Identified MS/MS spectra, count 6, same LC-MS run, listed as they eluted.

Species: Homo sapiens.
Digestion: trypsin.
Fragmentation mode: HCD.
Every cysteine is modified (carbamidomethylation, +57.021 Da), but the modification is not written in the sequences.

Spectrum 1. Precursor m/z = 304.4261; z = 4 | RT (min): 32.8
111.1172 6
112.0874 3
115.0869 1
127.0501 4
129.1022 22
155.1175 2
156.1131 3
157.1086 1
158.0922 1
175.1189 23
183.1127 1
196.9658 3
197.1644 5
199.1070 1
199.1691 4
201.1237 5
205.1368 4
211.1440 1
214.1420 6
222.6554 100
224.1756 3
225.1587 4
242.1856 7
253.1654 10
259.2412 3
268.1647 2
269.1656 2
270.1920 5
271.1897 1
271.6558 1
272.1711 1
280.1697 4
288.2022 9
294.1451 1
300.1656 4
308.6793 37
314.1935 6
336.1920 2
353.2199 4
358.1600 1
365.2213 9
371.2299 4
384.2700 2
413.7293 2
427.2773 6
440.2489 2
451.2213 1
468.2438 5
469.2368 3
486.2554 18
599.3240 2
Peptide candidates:
- KLEDLGDLRR (very strong)
Chemical formula: C51H91N17O17; Error: -2.1 ppm; Cleavages seen: 7 of 9; Source protein: Protein Hook homolog 3 (HOOK3, Q86VS8); Stretches of unproven order: K1-L2, L8-R9
Peak identities:
* 112.0874 = imm. R-NH3
* 157.1086 = y1-H2O
* 158.0922 = y1-NH3
* 175.1189 = y1
* 214.1420 = y3-NH3++
* 222.6554 = y3++
* 224.1756 = b2-H2O
* 225.1587 = b2-NH3
* 242.1856 = b2
* 270.1920 = int LR
* 271.6558 = y4-NH3++
* 280.1697 = y4++
* 308.6793 = y5++
* 314.1935 = y2-NH3
* 353.2199 = b3-H2O
* 358.1600 = int LED
* 365.2213 = y6++
* 371.2299 = b3
* 413.7293 = y7-H2O++
* 427.2773 = y3-NH3
* 468.2438 = b4-H2O
* 486.2554 = b4
* 599.3240 = y5-NH3

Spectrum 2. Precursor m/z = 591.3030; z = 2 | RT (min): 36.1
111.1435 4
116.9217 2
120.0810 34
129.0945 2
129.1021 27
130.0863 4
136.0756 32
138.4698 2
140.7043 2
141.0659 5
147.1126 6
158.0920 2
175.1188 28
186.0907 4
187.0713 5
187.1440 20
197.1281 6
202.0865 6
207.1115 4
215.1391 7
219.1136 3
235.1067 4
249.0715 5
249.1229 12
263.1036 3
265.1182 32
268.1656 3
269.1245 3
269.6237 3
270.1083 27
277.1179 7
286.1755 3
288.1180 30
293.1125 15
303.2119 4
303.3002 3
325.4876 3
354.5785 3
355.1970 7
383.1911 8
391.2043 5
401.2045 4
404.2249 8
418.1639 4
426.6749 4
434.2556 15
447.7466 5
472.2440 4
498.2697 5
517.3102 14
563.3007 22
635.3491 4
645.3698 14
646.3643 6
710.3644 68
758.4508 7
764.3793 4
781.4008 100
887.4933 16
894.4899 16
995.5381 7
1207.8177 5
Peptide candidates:
- ADTLAFEMKR (very strong)
Chemical formula: C51H84N14O16S; Error: +0.3 ppm; Cleavages seen: 8 of 9; Source protein: Protein Hook homolog 1 (HOOK1, Q9UJC3); Stretches of unproven order: A1-D2
Peak identities:
* 120.0810 = imm. F
* 158.0920 = y1-NH3
* 175.1188 = y1
* 187.0713 = b2
* 187.1440 = int TL-CO
* 197.1281 = int TL-H2O
* 215.1391 = int TL
* 219.1136 = int AF
* 249.1229 = int FE-CO
* 268.1656 = int TLA-H2O
* 270.1083 = b3-H2O
* 277.1179 = int FE
* 286.1755 = int TLA
* 288.1180 = b3
* 303.2119 = y2
* 383.1911 = b4-H2O
* 391.2043 = y6++
* 401.2045 = b4
* 434.2556 = y3
* 447.7466 = y7++
* 472.2440 = b5
* 498.2697 = y8++
* 563.3007 = y4
* 710.3644 = y5
* 764.3793 = y6-NH3
* 781.4008 = y6
* 894.4899 = y7
* 995.5381 = y8

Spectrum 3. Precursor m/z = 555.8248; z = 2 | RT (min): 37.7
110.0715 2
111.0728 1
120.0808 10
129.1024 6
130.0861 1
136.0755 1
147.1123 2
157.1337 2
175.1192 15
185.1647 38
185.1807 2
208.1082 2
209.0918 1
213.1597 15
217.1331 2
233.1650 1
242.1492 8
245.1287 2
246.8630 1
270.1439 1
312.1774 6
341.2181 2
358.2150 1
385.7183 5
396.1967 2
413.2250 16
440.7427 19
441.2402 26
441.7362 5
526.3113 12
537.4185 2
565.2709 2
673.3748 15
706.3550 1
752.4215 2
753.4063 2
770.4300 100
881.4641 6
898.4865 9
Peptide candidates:
- VLQPFLTHR (very strong)
Chemical formula: C52H83N15O12; Error: +0.4 ppm; Cleavages seen: 7 of 8; Source protein: FHF complex subunit HOOK-interacting protein 1A (FHIP1A, Q05DH4); Stretches of unproven order: V1-L2
Peak identities:
* 110.0715 = imm. H
* 120.0808 = imm. F
* 175.1192 = y1
* 185.1647 = a2
* 213.1597 = b2
* 217.1331 = int PF-CO
* 242.1492 = int LQ
* 245.1287 = int PF
* 312.1774 = y2
* 341.2181 = b3
* 358.2150 = int PFL
* 385.7183 = y6++
* 396.1967 = y3-NH3
* 413.2250 = y3
* 440.7427 = y7-H2O++
* 526.3113 = y4
* 673.3748 = y5
* 752.4215 = y6-H2O
* 753.4063 = y6-NH3
* 770.4300 = y6
* 881.4641 = y7-NH3
* 898.4865 = y7

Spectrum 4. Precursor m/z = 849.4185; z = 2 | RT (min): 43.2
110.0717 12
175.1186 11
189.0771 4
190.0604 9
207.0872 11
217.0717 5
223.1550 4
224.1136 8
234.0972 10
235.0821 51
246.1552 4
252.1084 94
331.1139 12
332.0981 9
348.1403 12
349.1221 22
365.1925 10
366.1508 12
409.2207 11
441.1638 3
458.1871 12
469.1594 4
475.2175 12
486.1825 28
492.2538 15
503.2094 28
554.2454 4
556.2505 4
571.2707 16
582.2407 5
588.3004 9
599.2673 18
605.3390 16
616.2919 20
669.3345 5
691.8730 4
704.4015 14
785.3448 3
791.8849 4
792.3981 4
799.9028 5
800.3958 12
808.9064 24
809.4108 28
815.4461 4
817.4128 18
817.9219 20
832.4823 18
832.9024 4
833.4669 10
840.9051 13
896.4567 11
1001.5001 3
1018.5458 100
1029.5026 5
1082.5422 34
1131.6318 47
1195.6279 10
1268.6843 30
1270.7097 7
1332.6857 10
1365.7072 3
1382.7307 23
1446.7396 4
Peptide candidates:
- NHNHIWQVLM(ox)YAR (very strong)
Chemical formula: C76H112N24O19S; Error: -1.9 ppm; Cleavages seen: 11 of 12; Source protein: AKT-interacting protein (AKTIP, Q9H8T0); Stretches of unproven order: Q7-V8
Peak identities:
* 110.0717 = imm. H
* 175.1186 = y1
* 224.1136 = a2
* 234.0972 = b2-H2O
* 235.0821 = b2-NH3
* 246.1552 = y2
* 252.1084 = b2
* 348.1403 = b3-H2O
* 349.1221 = b3-NH3
* 365.1925 = int NHI
* 366.1508 = b3
* 409.2207 = y3
* 475.2175 = a4
* 486.1825 = b4-NH3
* 492.2538 = y4-CH4SO
* 503.2094 = b4
* 556.2505 = y4
* 588.3004 = a5
* 599.2673 = b5-NH3
* 605.3390 = y5-CH4SO
* 616.2919 = b5
* 669.3345 = y5
* 785.3448 = b6-NH3
* 792.3981 = y12++
* 817.4128 = precursor-CH4SO++
* 817.9219 = precursor-CH4SO++ M+1
* 840.9051 = precursor-NH3++
* 896.4567 = y7
* 1001.5001 = a8
* 1018.5458 = y8-CH4SO
* 1029.5026 = b8
* 1082.5422 = y8
* 1131.6318 = y9-CH4SO
* 1195.6279 = y9
* 1268.6843 = y10-CH4SO
* 1332.6857 = y10
* 1382.7307 = y11-CH4SO
* 1446.7396 = y11

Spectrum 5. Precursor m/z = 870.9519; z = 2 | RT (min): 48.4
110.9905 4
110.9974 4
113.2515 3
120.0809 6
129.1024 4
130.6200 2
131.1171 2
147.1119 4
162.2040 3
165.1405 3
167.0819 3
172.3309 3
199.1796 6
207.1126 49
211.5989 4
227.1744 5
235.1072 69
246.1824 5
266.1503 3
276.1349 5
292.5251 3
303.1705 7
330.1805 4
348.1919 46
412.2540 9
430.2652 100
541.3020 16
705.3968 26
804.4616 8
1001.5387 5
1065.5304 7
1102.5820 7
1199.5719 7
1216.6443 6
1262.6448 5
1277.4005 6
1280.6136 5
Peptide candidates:
- SFLLNTNM(ox)VFQPSVK (very strong)
Chemical formula: C79H125N19O23S; Error: -1.4 ppm; Cleavages seen: 9 of 14; Source protein: FHF complex subunit HOOK-interacting protein 1B (FHIP1B, Q8N612); Stretches of unproven order: S1-F2, N5-T6, N7-M8, F10-Q11, P12-S13
Peak identities:
* 120.0809 = imm. F
* 129.1024 = y1-H2O
* 147.1119 = y1
* 199.1796 = int LL-CO
* 207.1126 = a2
* 227.1744 = int LL
* 235.1072 = b2
* 246.1824 = y2
* 276.1349 = int FQ
* 330.1805 = b3-H2O
* 348.1919 = b3
* 412.2540 = y4-H2O
* 430.2652 = y4
* 541.3020 = y5-NH3
* 705.3968 = y6
* 804.4616 = y7
* 1001.5387 = y9-CH4SO
* 1065.5304 = y9
* 1102.5820 = y10-CH4SO
* 1262.6448 = y11-H2O
* 1280.6136 = y11

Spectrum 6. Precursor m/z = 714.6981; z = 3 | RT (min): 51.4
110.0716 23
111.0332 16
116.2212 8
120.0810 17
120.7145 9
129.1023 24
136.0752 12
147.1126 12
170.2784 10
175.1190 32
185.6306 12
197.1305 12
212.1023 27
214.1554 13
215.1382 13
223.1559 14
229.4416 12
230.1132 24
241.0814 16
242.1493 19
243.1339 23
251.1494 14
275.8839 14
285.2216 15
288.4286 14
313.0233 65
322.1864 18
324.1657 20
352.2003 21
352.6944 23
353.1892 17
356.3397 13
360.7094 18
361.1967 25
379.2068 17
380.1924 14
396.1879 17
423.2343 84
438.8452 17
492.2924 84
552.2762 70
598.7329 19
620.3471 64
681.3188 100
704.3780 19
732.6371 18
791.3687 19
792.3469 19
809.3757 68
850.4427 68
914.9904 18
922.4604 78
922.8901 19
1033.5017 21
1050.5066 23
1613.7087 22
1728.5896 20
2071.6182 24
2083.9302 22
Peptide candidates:
- HLQLQTQ(deam)LEQLQEETFR (strong)
- HLQLQ(deam)TQLEQLQEETFR (very weak)
The peaks do not settle the modification site.
Chemical formula: C93H148N26O32; Error: -1.3 ppm; Cleavages seen: 12 of 16; Source protein: Protein Hook homolog 3 (HOOK3, Q86VS8); Stretches of unproven order: H1-L2, T6-Q7, L8-Q10
Peak identities (top candidate):
* 110.0716 = imm. H
* 120.0810 = imm. F
* 175.1190 = y1
* 212.1023 = int QT-H2O
* 214.1554 = int LQ-CO
* 215.1382 = int Q(deam)L-CO
* 223.1559 = a2
* 230.1132 = int QT
* 242.1493 = int LQ
* 243.1339 = int Q(deam)L
* 251.1494 = b2
* 322.1864 = y2
* 352.2003 = b6-H2O++
* 379.2068 = b3
* 396.1879 = y6-H2O++
* 423.2343 = y3
* 492.2924 = b4
* 552.2762 = y4
* 620.3471 = b5
* 681.3188 = y5
* 704.3780 = b6-NH3
* 791.3687 = y6-H2O
* 792.3469 = y6-NH3
* 809.3757 = y6
* 850.4427 = b7
* 922.4604 = y7
* 1033.5017 = y8-NH3